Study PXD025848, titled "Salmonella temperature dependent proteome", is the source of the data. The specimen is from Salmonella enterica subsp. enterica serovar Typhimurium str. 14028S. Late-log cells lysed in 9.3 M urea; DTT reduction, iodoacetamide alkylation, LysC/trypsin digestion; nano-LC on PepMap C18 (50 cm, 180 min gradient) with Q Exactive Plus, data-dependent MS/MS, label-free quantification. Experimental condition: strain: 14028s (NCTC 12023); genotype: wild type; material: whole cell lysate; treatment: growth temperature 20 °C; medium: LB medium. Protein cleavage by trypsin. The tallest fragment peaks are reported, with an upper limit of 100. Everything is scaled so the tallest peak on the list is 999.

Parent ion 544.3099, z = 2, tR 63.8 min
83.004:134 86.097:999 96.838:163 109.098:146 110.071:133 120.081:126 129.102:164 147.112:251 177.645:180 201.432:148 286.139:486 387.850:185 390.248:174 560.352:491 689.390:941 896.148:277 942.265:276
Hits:
1. GDLLEGISRK (99%)
Mods: none
Chemical formula: C46H82N14O16
Monoisotopic mass: 1086.6033 Da
Mass error: +1.8 ppm
Bonds covered: 5 of 9
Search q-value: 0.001
Annotated peaks: L/I immonium (86.097); y1-H2O (129.102); y1 (147.112); b3 (286.139); y3 (390.248); y5 (560.352); y6 (689.390)